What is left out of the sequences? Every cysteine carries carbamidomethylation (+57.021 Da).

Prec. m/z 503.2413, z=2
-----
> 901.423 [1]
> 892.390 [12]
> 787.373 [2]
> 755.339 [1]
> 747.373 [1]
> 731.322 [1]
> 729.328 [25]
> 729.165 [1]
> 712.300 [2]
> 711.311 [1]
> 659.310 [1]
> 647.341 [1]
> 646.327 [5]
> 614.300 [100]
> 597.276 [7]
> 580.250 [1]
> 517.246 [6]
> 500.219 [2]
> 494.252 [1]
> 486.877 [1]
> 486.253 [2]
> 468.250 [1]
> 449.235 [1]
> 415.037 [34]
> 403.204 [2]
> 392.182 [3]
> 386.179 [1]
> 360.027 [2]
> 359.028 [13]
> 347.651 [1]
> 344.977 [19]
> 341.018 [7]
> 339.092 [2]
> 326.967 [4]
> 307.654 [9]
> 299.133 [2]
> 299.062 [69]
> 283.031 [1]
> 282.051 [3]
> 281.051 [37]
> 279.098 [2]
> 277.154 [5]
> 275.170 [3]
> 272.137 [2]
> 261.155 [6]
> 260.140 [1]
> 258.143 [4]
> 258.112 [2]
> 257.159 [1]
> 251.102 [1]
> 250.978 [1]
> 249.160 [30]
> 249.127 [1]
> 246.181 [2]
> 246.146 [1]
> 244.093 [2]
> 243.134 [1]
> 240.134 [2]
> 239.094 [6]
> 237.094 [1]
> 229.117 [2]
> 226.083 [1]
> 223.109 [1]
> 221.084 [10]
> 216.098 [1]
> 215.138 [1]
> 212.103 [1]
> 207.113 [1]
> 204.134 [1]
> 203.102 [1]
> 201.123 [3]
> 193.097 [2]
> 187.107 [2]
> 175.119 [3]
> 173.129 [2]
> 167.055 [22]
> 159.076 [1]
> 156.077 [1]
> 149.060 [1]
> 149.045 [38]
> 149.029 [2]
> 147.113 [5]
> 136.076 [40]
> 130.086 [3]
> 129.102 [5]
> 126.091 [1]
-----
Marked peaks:
y1 +R: 175.12
y3 +NN: 403.20
y4 +N: 517.25
y5 +P: 614.30
y5 2+: 307.65
y6 +D: 729.33
y7 +Y: 892.39
b2 +IY: 277.15
b3 +D: 392.18
y2-NH3: 272.14
y3-NH3: 386.18
y4-NH3: 500.22
y5-NH3: 597.28
y6-H2O: 711.31
y6-NH3: 712.30
a2: 249.16
internal-PN: 212.10
internal-YD-CO: 251.10
internal-YD: 279.10
Y immonium: 136.08
Top candidate: IYDPNNNR 99%
Modified residues: none; Molecular formula: C42H64N14O15; Intensity explained: 41%; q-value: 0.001; From protein: Maltase-glucoamylase (MGAM, O43451); Species: Homo sapiens; Order not fixed by the main ion series: none

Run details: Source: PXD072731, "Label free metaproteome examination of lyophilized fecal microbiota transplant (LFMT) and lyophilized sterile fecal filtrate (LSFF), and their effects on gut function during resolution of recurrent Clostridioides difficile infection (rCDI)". The sample derives from Homo sapiens. The proteins underwent trypsin digestion. Acquisition details: instrument Orbitrap Exploris 480, fragmentation HCD.